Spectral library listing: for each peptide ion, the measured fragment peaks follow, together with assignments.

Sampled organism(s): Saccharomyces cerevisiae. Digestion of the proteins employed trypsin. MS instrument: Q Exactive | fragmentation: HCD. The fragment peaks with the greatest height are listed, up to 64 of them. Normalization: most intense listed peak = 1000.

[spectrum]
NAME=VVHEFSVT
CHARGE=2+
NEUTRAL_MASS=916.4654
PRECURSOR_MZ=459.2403
m/z (Th), rel_int, label
70.066, 14, 
72.081, 619, imm. V
74.061, 285, imm. T
84.081, 43, 
86.097, 276, 
102.055, 192, y1-H2O
110.072, 132, imm. H
120.066, 1000, y1
120.080, 35, imm. F
129.102, 85, 
130.086, 13, 
131.118, 51, 
136.076, 11, 
141.102, 18, 
147.112, 65, 
167.055, 48, 
171.149, 48, a2
175.119, 33, 
185.164, 17, 
187.107, 14, internal SV
200.139, 55, 
201.123, 20, y2-H2O
214.155, 13, 
218.150, 491, 
219.134, 17, y2
221.084, 12, 
225.043, 37, 
225.123, 67, 
237.135, 19, internal VH
239.094, 51, 
242.149, 312, 
249.098, 18, internal HE-H2O
267.108, 92, internal HE
295.104, 12, 
299.062, 18, 
313.187, 119, 
319.681, 13, 
327.173, 13, 
328.199, 50, 
329.182, 54, 
336.204, 121, b3
346.206, 85, 
351.167, 39, y6-H2O^2
366.179, 17, internal VHE
414.177, 36, internal HEF
424.254, 34, 
441.816, 21, 
465.243, 127, b4
483.200, 86, 
513.245, 16, internal VHEF
520.667, 12, 
541.241, 15, 
572.373, 12, 
582.269, 20, y5
584.321, 11, a5
600.275, 11, 
612.313, 58, b5
628.268, 15, 
633.330, 15, 
671.350, 17, a6
681.231, 14, 
681.335, 189, b6-H2O
699.347, 100, b6
780.410, 33, b7-H2O
Reliability: high, 95%

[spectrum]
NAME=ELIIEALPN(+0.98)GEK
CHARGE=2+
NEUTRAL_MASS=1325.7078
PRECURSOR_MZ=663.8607
m/z (Th), rel_int, label
102.055, 27, a1
110.071, 29, 
120.080, 24, 
129.102, 30, y1-H2O
136.076, 26, 
147.112, 33, y1
175.118, 28, 
191.118, 16, 
197.128, 83, 
199.180, 206, internal LI-CO
213.086, 25, internal PN(+0.98)
215.138, 594, a2
221.102, 28, 
225.123, 130, b2-H2O
227.175, 126, internal LI
243.133, 1000, b2
249.098, 84, 
265.118, 22, 
267.108, 131, 
270.108, 16, internal PN(+0.98)G
310.211, 73, 
314.170, 109, internal IEA
320.134, 66, 
333.176, 172, y3
338.145, 107, 
338.206, 153, b3-H2O
356.217, 343, b3
372.176, 21, 
399.150, 91, internal PN(+0.98)GE
399.260, 27, 
405.223, 26, 
417.160, 20, 
423.294, 40, 
427.255, 83, internal IIEA
433.216, 28, 
441.303, 18, a4
448.203, 25, y4
451.229, 29, 
451.291, 53, b4-H2O
469.301, 28, b4
485.260, 33, 
486.256, 18, y9^2
527.244, 66, y5-H2O
545.255, 730, y5
545.326, 27, 
556.296, 37, 
564.312, 16, 
580.331, 26, b5-H2O
583.270, 16, 
599.358, 22, 
640.334, 23, y6-H2O
658.339, 180, y6
669.378, 20, b6
692.403, 38, 
729.375, 393, y7
763.442, 97, 
840.405, 107, y8-H2O
858.417, 601, y8
876.528, 100, 
971.501, 562, y9
989.612, 83, 
1035.545, 18, 
1060.647, 138, 
1084.583, 150, y10
Reliability: very high, 99%

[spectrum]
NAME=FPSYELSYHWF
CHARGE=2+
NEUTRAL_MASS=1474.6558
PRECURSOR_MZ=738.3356
m/z (Th), rel_int, label
110.071, 1000, imm. H
120.081, 982, imm. F
130.065, 99, 
132.081, 76, 
136.075, 228, imm. Y
157.097, 194, internal PS-CO
159.091, 994, imm. W
167.081, 91, internal PS-H2O
185.092, 348, internal PS
217.133, 720, a2
223.107, 286, internal SY-CO
245.128, 440, b2
251.102, 107, internal SY
293.112, 83, internal YE
296.150, 84, internal HW-CO
301.128, 124, internal YH
314.148, 115, b3-H2O
324.144, 243, internal HW
330.142, 151, internal PSY-H2O
332.159, 189, b3
335.138, 698, 
348.155, 139, internal PSY
352.165, 343, y2
380.143, 89, internal SYE
388.160, 183, internal SYH
423.040, 123, 
449.209, 70, 
467.228, 99, 
475.221, 63, 
477.197, 335, internal PSYE
489.223, 686, y3
501.246, 120, internal LSYH
562.755, 102, b9^2
574.240, 101, internal SYHW
582.260, 85, 
590.281, 164, internal PSYEL
591.272, 78, 
630.287, 102, 
652.283, 118, y4
659.314, 80, 
664.799, 281, y10^2
687.324, 90, 
793.348, 84, 
806.369, 67, b7-H2O
816.366, 94, 
822.365, 83, 
852.397, 390, y6
880.383, 209, 
949.440, 74, 
959.443, 100, a8
963.434, 76, y7-H2O
969.436, 109, b8-H2O
977.434, 247, 
979.427, 73, 
981.444, 240, y7
987.437, 79, b8
1038.456, 67, 
1066.464, 118, 
1096.508, 107, a9
1124.505, 229, b9
1144.506, 276, y8
1213.524, 77, y9-H2O
1231.538, 457, y9
1328.588, 112, y10
Reliability: very high, 99%

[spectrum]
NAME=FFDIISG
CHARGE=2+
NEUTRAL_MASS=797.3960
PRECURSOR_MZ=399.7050
m/z (Th), rel_int, label
72.081, 30, 
84.081, 44, 
86.097, 131, imm. L/I
103.054, 17, 
120.081, 1000, imm. F
129.102, 58, 
130.086, 49, 
136.075, 55, 
147.113, 101, 
201.123, 51, internal IS
207.112, 50, 
229.118, 37, internal DI
235.107, 16, internal FD-CO
243.132, 14, 
258.144, 53, y3-H2O
263.102, 23, internal FD
267.148, 146, a2
276.155, 59, y3
358.160, 15, 
376.185, 21, internal FDI
389.240, 51, y4
410.171, 20, b3
504.265, 120, y5
564.314, 31, 
651.333, 83, y6
Reliability: high, 95%